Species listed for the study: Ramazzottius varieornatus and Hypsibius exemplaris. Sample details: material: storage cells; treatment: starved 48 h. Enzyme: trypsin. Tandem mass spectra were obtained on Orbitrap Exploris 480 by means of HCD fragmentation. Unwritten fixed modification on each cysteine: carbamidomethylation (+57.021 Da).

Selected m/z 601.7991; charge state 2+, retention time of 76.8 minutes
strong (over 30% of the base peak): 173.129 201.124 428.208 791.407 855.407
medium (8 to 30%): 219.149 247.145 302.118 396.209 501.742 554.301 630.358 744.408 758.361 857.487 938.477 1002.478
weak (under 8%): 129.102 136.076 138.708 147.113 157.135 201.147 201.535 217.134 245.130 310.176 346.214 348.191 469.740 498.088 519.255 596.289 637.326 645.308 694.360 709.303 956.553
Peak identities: 147.113: y1 +K | 310.176: y2 +Y | 554.301: y4 +PF | 758.361: y6 +GM(+15.99) | 855.407: y7 +P | 428.208: y7²⁺ | 1002.478: y8 +F | 501.742: y8²⁺ | 201.124: b2 +TV | 348.191: b3 +F | 129.102: y1-H2O | 694.360: y6-CH4SO | 791.407: y7-CH4SO | 396.209: y7-CH4SO²⁺ | 938.477: y8-CH4SO | 469.740: y8-CH4SO²⁺ | 173.129: a2 | 217.134: int(FP-CO) | 219.149: int(VF-CO) | 245.130: int(FP) | 247.145: int(VF) | 302.118: int(PGM(+15.99)) | 709.303: int(PGM(+15.99)PFY) | 136.076: immonium Y
Leading candidate: TVFPGM(+15.99)PFYK (confident, 99%)
PTMs: oxidation on M6; Mass error: -0.4 ppm; Species: Ramazzottius varieornatus; Measured neutral mass: 1201.584 Da; Stretches of unproven order: T1-V2, G5-M6, P7-F8